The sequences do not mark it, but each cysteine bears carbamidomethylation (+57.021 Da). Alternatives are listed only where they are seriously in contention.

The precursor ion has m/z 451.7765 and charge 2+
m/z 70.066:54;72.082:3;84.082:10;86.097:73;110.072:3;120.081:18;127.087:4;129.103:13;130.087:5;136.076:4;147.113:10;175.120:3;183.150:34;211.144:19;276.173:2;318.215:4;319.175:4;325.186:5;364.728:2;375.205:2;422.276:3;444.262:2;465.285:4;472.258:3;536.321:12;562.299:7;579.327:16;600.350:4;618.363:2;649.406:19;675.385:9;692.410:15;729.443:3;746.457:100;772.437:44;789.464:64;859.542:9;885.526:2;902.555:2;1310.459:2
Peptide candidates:
- LPLNFK(+43.01)K: 90%
Molecular formula: C43H71N11O10 | Precursor error: -0.1 ppm | Cleavages seen: 6 of 6 | Precursor neutral mass: 901.538 Da | Order not shown by the fragments: none
Peak identities:
m/z 70.066: Imm-P
m/z 84.082: Imm-K-17
m/z 86.097: Imm-L/I
m/z 120.081: Imm-F
m/z 129.103: y1-18
m/z 130.087: y1-17
m/z 147.113: y1
m/z 183.150: a2
m/z 211.144: b2
m/z 318.215: y2
m/z 319.175: FK(+43.01) internal
m/z 325.186: PLN internal
m/z 375.205: LNF internal
m/z 465.285: y3
m/z 472.258: PLNF internal
m/z 562.299: y4-17
m/z 579.327: y4
m/z 675.385: y5-17
m/z 692.410: y5
m/z 772.437: y6-17
m/z 789.464: y6

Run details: The sample is from Enterobacter cloacae. Recorded for this sample: strain: ATCC 23355; material: cell lysate; extract: streptavidin enrichment of click-labelled proteins. The peptides come from proteins digested with trypsin. The instrument used was Q Exactive Plus. The software merged each recognised isotope cluster into one peak at charge 1.